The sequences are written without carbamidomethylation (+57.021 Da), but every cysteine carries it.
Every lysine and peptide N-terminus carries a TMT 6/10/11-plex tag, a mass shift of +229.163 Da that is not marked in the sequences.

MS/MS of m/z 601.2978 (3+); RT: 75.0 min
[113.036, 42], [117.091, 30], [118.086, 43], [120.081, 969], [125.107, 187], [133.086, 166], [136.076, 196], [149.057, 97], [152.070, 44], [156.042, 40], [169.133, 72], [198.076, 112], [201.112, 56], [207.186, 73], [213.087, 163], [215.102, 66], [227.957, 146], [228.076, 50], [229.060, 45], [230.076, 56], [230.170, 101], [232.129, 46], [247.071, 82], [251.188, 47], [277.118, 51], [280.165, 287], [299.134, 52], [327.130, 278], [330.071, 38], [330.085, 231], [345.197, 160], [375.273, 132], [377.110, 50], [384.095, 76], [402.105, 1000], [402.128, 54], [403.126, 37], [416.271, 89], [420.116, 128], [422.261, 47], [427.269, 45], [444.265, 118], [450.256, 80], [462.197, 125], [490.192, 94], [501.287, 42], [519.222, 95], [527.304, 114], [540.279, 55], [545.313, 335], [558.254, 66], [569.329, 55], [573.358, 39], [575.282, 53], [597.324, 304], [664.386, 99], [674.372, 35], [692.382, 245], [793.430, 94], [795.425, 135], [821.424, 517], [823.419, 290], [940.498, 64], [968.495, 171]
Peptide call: DVTFEFPDNYLNV
Conf.: confident
Mods: only the fixed ones
Molecular formula: C81[13C]4H121N16[15N]O26
Precursor mass error: -3.2 ppm
Share of listed intensity explained: 43%
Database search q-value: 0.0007
Neutral mass: 1800.872 Da
Residues whose order the peaks leave open: P7-L11
Interpreted peaks:
- 118.086: y(1)
- 232.129: y(2)
- 345.197: b(1)
- 444.265: b(2)
- 545.313: b(3)
- 692.382: b(4)
- 821.424: b(5)
- 968.495: b(6)
- 215.102: y(2)-NH3
- 527.304: b(3)-H2O
- 674.372: b(4)-H2O
- 416.271: a(2)
- 664.386: a(4)
- 793.430: a(5)
- 940.498: a(6)
- 327.130: int(PDN)
- 490.192: int(PDNY)
- 120.081: Imm-F
- 136.076: Imm-Y
- 230.170: cleaved tag

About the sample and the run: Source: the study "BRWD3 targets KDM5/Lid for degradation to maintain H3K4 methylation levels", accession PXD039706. The analysed material came from Drosophila melanogaster. Sample conditions: material: embryos; time: 18-24 h after egg laying; extract: anti-HA immunoprecipitation; mixed conditions: BRWD3-HA IP and Oregon-R control IP, 3 replicates each. Digestion was done with trypsin. Measured on Orbitrap Fusion (HCD).